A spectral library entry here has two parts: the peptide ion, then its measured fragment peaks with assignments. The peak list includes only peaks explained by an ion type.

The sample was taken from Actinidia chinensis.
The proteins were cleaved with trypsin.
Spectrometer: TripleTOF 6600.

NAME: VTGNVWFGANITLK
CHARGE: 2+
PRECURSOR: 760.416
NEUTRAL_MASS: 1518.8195
m/z	int [%]	ion
120.081	27	immonium F
201.124	22	b2
260.198	11	y2
372.184	33	b4
454.231	16	b5-17
471.254	19	b5
640.318	11	b6-17
657.344	22	b6
804.420	27	b7
863.498	66	y8
1049.584	100	y9
1148.632	33	y10
1159.572	16	b11
1319.686	16	y12
Confidence: firm

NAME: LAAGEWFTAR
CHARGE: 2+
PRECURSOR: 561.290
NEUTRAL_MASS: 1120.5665
m/z	int [%]	ion
120.082	2	immonium F
129.065	1	int. AG
157.133	21	a2
159.093	1	immonium W
175.121	2	y1
185.128	34	b2
246.155	2	y2
256.166	7	b3
258.109	3	int. AGE
313.187	2	b4
329.145	3	int. AAGE
347.204	6	y3
414.232	1	a5
424.223	2	b5-18
442.232	6	b5
444.187	2	int. AGEW
460.229	1	y8-18^2
469.234	9	y8^2
494.272	18	y4
504.745	2	y9^2
552.289	3	precursor-18^2
600.316	1	a6
628.309	2	b6
680.352	40	y5
775.375	1	b7
809.394	10	y6
866.418	44	y7
937.452	100	y8
1008.492	26	y9
Confidence: firm

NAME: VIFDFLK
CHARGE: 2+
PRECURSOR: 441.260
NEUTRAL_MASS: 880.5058
m/z	int [%]	ion
120.081	2	immonium F
130.084	1	y1-17
185.165	37	a2
213.160	10	b2
407.264	3	y3
410.171	3	int. FDF
523.258	1	int. IFDF
669.362	100	y5
782.445	15	y6
Confidence: firm

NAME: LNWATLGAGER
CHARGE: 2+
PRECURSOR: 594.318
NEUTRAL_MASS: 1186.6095
m/z	int [%]	ion
159.095	18	immonium W
175.118	8	y1
200.136	8	a2
211.109	14	b2-17
228.135	40	b2
242.149	37	int. LGA
361.183	8	y3
386.221	6	a3
397.188	6	b3-17
414.212	24	b3
432.220	12	y4
468.220	11	b4-17
471.743	8	y9-18^2
472.227	6	y9-17^2
480.754	8	y9^2
485.254	9	b4
489.243	67	y5
568.295	8	b5-18
569.271	6	b5-17
585.801	9	precursor-17^2
602.323	31	y6
681.370	9	b6-18
703.377	100	y7
774.413	66	y8
960.489	94	y9
1074.553	17	y10
Confidence: good